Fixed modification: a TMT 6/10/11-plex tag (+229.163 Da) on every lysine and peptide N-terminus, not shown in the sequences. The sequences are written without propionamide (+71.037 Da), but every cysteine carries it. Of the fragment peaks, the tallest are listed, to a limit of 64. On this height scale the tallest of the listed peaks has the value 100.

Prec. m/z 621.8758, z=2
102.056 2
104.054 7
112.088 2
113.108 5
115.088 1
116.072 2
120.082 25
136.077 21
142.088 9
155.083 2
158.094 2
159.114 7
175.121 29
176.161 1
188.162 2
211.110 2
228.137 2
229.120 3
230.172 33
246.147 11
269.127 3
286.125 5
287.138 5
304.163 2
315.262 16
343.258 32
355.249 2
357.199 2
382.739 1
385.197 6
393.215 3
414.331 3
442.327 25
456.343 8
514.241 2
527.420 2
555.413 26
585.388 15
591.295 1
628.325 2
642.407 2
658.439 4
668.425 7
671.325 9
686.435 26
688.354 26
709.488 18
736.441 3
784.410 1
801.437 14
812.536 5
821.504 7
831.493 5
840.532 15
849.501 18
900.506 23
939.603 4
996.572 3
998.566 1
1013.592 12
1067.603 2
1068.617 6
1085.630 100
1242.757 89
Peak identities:
mz,ion
175.121,y1 +R
304.163,y2 +E
591.295,y5 +GMV
688.354,y6 +P
801.437,y7 +L
900.506,y8 +V
343.258,b1 +L
442.327,b2 +V
555.413,b3 +L
709.488,b5 +PG
840.532,b6 +M
939.603,b7 +V
158.094,y1-NH3
287.138,y2-NH3
671.325,y6-NH3
784.410,y7-NH3
315.262,a1
414.331,a2
527.420,a3
812.536,a6
1242.757,p
286.125,int(PGM)
385.197,int(PGMV)
514.241,int(PGMVE)
102.056,imm E
104.054,imm M
112.088,imm R-NH3
230.172,cleaved tag
Interpretation: LVLPGMVER (high, 95%)
Modifications: only the fixed ones; Formula: C53[13C]4H100N13[15N]O14S; Precursor error: +0.1 ppm; Backbone bonds with an ion: 8 of 8; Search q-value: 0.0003; Order not shown by the fragments: none

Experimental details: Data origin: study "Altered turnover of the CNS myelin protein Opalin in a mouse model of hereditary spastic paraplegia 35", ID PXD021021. Derived from Mus musculus. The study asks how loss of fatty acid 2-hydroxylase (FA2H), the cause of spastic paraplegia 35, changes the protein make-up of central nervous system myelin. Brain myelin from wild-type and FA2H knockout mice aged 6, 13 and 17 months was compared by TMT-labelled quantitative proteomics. Conditions of this sample: material: brain myelin; mixed conditions: wild type and FA2H knockout at 6, 13 and 17 months. The peptides result from digestion with trypsin. The measurements were made on LTQ Orbitrap Velos. Charge deconvolution was applied to those fragments whose charge was readable.